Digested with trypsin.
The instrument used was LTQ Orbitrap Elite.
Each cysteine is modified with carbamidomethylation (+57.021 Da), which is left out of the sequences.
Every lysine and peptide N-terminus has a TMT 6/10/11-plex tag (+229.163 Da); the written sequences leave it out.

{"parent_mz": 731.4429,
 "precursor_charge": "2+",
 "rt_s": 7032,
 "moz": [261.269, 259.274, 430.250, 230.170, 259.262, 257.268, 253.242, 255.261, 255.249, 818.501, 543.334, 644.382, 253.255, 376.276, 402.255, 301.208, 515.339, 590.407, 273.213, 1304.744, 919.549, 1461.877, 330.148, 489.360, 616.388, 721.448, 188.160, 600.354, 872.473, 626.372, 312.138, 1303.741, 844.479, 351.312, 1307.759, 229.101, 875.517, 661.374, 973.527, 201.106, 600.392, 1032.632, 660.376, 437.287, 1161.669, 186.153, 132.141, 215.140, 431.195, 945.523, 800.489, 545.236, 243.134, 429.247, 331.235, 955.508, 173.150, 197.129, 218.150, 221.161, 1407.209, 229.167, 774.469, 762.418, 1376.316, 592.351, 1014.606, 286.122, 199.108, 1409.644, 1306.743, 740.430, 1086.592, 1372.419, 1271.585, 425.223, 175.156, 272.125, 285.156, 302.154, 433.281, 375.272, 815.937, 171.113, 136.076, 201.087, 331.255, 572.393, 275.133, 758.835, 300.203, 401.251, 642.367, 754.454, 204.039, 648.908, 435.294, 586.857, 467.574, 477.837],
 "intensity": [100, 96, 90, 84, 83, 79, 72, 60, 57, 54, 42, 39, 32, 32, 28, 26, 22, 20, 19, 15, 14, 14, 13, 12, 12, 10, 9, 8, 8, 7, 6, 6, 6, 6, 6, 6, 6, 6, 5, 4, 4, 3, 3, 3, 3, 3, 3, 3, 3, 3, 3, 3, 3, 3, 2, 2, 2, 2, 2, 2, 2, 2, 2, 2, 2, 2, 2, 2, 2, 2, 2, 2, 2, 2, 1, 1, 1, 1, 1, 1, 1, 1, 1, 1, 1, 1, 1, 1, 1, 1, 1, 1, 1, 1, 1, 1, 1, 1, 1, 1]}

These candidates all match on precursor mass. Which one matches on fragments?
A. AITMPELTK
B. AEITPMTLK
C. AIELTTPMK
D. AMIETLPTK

AEITPMTLK, listed as B. Matched b and y fragment ions: 7 for A, 14 for B, 6 for C and 4 for D.

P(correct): 0.99
Fragment assignments: tag ion (230.170); a(1)+ (273.213); b(1)+ (301.208); int. TPM-H2O (312.138); int. TPM (330.148); y(1)+ (376.276); a(2)+ (402.255); b(2)+ (430.250); int. TPMT (431.195); y(2)+ (489.360); a(3)+ (515.339); b(3)+ (543.334); y(3)-H2O+ (572.393); y(3)+ (590.407); a(4)+ (616.388); b(4)-H2O+ (626.372); b(4)+ (644.382); y(4)+ (721.448); y(5)-H2O+ (800.489); y(5)+ (818.501); a(6)+ (844.479); b(6)+ (872.473); y(6)+ (919.549); a(7)+ (945.523); b(7)-H2O+ (955.508); b(7)+ (973.527); y(7)+ (1032.632); y(8)+ (1161.669); precursor+ (1461.877)